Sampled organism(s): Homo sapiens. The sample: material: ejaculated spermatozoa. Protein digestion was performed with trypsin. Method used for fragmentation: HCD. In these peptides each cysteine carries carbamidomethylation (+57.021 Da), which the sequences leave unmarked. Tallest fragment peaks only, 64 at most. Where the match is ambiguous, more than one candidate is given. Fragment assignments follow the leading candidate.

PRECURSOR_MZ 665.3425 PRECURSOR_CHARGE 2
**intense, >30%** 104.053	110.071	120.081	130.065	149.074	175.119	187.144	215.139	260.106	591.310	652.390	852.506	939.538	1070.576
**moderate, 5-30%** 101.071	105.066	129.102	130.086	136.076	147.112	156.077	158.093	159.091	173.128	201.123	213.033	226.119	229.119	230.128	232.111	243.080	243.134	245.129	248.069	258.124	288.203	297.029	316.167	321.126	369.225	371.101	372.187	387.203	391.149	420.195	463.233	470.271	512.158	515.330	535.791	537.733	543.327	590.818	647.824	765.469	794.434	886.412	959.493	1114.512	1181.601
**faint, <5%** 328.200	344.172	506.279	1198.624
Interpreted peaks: y1 = 175.12, y2 = 288.20, y4 = 515.33, y5 = 652.39, y6 = 765.47, y7 = 852.51, y8 = 939.54, y8 2+ = 470.27, y9 = 1070.58, y9 2+ = 535.79, y10 = 1198.62, b2 = 260.11, b3 = 391.15, y1-NH3 = 158.09, y10-NH3 = 1181.60, y10-H2O 2+ = 590.82, y10-NH3 2+ = 591.31, b2-NH3 = 243.08, a2 = 232.11, internal SL-CO = 173.13, internal SL = 201.12, imm. Q = 101.07, imm. M = 104.05, imm. H = 110.07
Peptide matches:
#1 MQMSSLHNIIR | very strong, 99%
Modified residues: none
Formula: C55H96N18O16S2
Share of listed intensity explained: 54%
Taxon: Homo sapiens
Neutral mass: 1328.670 Da